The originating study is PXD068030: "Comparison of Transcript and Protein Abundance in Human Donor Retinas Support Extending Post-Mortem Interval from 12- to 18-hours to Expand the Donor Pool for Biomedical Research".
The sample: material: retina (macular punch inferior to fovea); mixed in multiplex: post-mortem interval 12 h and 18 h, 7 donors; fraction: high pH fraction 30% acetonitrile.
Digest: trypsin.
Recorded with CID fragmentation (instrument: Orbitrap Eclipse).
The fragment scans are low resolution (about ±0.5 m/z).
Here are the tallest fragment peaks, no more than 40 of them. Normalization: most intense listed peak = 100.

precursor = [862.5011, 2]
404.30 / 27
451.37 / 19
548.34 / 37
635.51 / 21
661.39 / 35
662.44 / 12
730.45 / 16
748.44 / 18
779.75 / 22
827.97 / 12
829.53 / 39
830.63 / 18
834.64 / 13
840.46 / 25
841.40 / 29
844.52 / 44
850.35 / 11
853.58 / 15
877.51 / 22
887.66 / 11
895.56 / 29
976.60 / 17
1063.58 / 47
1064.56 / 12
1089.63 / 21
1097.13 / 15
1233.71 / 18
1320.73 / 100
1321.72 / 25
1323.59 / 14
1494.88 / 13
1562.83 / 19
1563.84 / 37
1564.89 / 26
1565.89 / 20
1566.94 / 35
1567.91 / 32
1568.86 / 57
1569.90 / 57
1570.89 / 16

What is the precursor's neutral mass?
1722.988 Da, from (m/z − 1.00728) × 2.

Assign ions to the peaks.
b1+ 404.30
b3+ 548.34
b4+ 661.39
b4+ 13C 662.44
b5-H2O+ 730.45
b5+ 748.44
y7+ 829.53
y7+ 13C 830.63
precursor-H2O++ 853.58
b6-H2O+ 877.51
b6+ 895.56
y8+ 976.60
y9+ 1063.58
y9+ 13C 1064.56
y11+ 1233.71
y12+ 1320.73
y12+ 13C 1321.72
b10+ 1323.59

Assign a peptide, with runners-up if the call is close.
(+304.21)-VSGISFPTTELLR
Conf.: very strong

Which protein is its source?
Threonine--tRNA ligase, mitochondrial (TARS2, Q9BW92), residues 276 to 288.